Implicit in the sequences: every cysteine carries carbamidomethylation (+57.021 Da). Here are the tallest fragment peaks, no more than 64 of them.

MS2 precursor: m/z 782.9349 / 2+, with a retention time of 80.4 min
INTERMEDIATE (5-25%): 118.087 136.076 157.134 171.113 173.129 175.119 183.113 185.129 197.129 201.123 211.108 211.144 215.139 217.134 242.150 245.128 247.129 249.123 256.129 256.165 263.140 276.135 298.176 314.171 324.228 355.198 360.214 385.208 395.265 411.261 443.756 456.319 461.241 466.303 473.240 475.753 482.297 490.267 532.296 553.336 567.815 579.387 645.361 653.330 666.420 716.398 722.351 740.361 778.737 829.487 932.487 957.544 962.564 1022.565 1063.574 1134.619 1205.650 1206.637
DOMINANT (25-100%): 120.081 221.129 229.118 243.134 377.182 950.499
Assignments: y1 118.087, F immonium 120.081, Y immonium 136.076, internal IA-28 157.134, internal IA 185.129, internal PL 211.144, internal IE-28 215.139, a2 221.129, y2-18 229.118, internal QL 242.150, internal IE 243.134, y2 247.129, b2 249.123, internal IAA 256.165, internal FQ 276.135, internal SPL 298.176, internal AIE 314.171, internal PLI 324.228, y3 360.214, b3 377.182, internal AAIE 385.208, internal PLIA 395.265, internal SPLI 411.261, internal LYSP 461.241, internal PLIAA 466.303, b4-17 473.240, b4 490.267, internal PLIAAI 579.387, b5 653.330, b6-18 722.351, b6 740.361, b8-18 932.487, b8 950.499, b9 1063.574, b10 1134.619, b11 1205.650
Call: TFQLYSPLIAAIEV, very high
Precursor mass error: +0.3 ppm; Share of listed intensity explained: 69%; Cleavages seen: 11 of 13; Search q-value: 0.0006; Precursor neutral mass: 1563.855 Da; Residues whose order the peaks leave open: T1-F2, P7-L8

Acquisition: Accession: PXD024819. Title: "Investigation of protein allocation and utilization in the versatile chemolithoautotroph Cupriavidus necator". The sample was taken from Cupriavidus necator H16. Recorded for this sample: strain: H16 (DSM 428); genome: GCA_000009285.2; material: whole cells; setting: chemostat steady state; medium: minimal medium, ammonium limitation (fructose carbon source); dilution rate: 0.25 per hour. The sample was digested using trypsin. Spectra were recorded on Q Exactive HF using HCD fragmentation.